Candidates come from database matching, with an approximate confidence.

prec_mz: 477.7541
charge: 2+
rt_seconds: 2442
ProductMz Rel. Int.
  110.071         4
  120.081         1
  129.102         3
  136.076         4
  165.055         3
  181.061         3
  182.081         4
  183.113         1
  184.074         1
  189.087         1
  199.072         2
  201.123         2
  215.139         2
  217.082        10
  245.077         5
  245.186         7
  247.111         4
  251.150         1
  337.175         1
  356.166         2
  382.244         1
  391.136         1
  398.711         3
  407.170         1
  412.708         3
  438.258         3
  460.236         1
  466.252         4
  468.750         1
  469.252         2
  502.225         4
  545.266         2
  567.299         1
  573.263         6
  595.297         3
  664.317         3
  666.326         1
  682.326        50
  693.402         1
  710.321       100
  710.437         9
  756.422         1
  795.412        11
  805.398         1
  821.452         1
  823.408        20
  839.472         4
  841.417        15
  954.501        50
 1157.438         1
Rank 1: DETRAHLL, 99%
PTMs: none
Elemental formula: C40H67N13O14
Calculated mass: 953.4930 Da
Error: +0.6 ppm
Cleavages seen: 6 of 7
Protein match: Adenosine deaminase 2 (ADA2, Q9NZK5)
Location: 31-38
Organism: Homo sapiens
Observed mass: 953.494 Da
Order not fixed by the main ion series: T3-R4
Ions assigned: {"Imm-H": 110.071, "a2": 217.082, "b2": 245.077, "y2": 245.186, "internal HL": 251.150, "y3": 382.244, "internal TRAH": 466.252, "parent-H2O(2+)": 468.750, "b4": 502.225, "a5": 545.266, "b5": 573.263, "a6": 682.326, "y6-NH3": 693.402, "b6": 710.321, "y6": 710.437, "a7": 795.412, "b7-H2O": 805.398, "b7": 823.408, "y7": 839.472, "parent": 954.501}

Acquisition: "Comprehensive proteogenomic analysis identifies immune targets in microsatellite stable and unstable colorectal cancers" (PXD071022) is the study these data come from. Taxonomy: Homo sapiens. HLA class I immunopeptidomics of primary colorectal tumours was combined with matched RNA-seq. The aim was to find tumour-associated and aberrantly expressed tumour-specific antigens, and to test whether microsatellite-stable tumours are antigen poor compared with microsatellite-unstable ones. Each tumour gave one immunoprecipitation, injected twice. Sample details: material: primary tumor tissue (large intestine); clinical group: colorectal adenocarcinoma; extract: HLA class I peptides (W6/32 immunoprecipitation). Enzyme field: none; sample not digested. Acquired on Orbitrap Ascend.